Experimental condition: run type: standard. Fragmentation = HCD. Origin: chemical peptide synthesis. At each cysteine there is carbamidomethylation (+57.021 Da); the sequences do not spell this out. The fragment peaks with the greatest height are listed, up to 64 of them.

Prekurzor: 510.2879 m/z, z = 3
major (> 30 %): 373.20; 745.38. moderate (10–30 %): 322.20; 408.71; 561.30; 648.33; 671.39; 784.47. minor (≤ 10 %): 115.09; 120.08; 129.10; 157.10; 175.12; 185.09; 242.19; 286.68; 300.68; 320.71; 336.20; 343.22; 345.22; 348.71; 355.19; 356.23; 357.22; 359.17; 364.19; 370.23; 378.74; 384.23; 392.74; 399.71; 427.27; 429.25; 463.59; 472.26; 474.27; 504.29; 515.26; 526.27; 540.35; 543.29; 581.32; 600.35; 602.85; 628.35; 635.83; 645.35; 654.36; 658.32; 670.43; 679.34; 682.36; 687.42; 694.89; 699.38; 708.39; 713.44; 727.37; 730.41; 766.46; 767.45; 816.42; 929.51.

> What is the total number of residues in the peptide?
A total of 14 residues.

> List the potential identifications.
IKNPFLAPSSEAVR, probability 99%

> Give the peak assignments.
y7^2+	373.20
y7	745.38
b7	784.47
y6	648.33
y8^2+	408.71
y5	561.30
b6	713.44
y13-H2O^2+	699.38
y8	816.42
b5	600.35
b7^2+	392.74
b7-NH3^2+	384.23
y7-H2O^2+	364.19
b6^2+	357.22
y7-H2O	727.37
y5-H2O	543.29
y3	345.22
y4	474.27
immonium F	120.08
int NPFL	472.26
int PS	185.09
b6-NH3^2+	348.71
y9	929.51
parent-H2O^3+	504.29
b3	356.23
b7-NH3	767.45
b2	242.19
int NPF	359.17
y13^2+	708.39
b5^2+	300.68
b7-H2O	766.46
int PFLA	429.25
y8-H2O^2+	399.71
y1	175.12
int PS-CO	157.10
y12-NH3^2+	635.83

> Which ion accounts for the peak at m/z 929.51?
The peak at m/z 929.51 belongs to y9, i.e. the last 9 residues (LAPSSEAVR), charge 1+.

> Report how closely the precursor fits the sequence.
That is an error of +0.6 ppm, since the calculated m/z is 510.2876.